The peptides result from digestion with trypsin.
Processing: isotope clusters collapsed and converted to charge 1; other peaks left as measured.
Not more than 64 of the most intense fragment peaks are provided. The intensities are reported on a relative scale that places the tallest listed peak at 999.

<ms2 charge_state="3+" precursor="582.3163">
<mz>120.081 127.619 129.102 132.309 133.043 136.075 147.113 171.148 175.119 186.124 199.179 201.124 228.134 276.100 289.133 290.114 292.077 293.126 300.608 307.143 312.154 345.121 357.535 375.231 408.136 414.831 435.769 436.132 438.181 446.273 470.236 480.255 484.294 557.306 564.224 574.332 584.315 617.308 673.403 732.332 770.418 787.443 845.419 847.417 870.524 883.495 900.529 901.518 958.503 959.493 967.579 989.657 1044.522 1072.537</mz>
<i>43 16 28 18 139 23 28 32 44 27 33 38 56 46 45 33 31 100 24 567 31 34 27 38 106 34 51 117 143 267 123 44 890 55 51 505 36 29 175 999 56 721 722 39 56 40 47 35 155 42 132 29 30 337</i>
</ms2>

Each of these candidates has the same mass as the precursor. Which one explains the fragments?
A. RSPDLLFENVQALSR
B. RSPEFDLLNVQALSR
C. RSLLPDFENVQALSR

The answer is B. Matched b and y ions by option: 8 for A, 13 for B and 8 for C.

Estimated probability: 99%
Annotated peaks: {"120.081": "imm F", "175.119": "y1", "201.124": "internal LS", "228.134": "internal LN", "375.231": "y3", "446.273": "y4", "470.236": "b4", "557.306": "y5-NH3", "574.332": "y5", "617.308": "b5", "673.403": "y6", "732.332": "b6", "770.418": "y7-NH3", "787.443": "y7", "845.419": "b7", "883.495": "y8-NH3", "900.529": "y8", "958.503": "b8", "1072.537": "b9"}